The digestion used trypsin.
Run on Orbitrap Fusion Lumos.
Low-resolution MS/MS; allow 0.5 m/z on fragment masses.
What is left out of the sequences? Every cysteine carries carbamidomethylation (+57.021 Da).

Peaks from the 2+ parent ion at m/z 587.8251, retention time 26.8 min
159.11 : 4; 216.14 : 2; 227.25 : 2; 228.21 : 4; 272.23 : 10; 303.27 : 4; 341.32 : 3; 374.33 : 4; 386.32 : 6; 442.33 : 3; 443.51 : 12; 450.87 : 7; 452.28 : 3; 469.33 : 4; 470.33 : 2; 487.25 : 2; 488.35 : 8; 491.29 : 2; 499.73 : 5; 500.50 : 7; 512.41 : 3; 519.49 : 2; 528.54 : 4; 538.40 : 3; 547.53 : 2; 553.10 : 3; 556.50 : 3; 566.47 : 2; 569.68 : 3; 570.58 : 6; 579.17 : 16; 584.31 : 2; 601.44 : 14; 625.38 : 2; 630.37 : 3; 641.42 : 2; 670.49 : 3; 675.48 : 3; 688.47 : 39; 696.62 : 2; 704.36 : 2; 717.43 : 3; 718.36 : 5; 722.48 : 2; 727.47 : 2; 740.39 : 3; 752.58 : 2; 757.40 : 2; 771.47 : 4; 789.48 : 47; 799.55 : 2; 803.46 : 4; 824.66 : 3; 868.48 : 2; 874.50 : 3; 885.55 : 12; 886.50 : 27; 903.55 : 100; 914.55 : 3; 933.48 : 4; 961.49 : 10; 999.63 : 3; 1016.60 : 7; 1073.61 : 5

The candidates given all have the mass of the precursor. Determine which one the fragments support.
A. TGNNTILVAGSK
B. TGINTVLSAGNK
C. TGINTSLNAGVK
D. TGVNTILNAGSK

Option: C; peptide: TGINTSLNAGVK.

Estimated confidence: confident
Peaks accounted for:
- 903.55: y9
- 789.48: y8
- 688.47: y7
- 886.50: y9-NH3
- 579.17: prec-H2O++
- 601.44: y6
- 885.55: y9-H2O
- 443.51: y9-H2O++
- 272.23: b3
- 488.35: y5
- 1016.60: y10
- 386.32: b4
- 1073.61: y11
- 374.33: y4
- 228.21: y2-H2O
- 771.47: y8-H2O
- 469.33: b5-H2O
- 303.27: y3
- 159.11: b2
- 999.63: y10-NH3
- 452.28: y9++
- 487.25: b5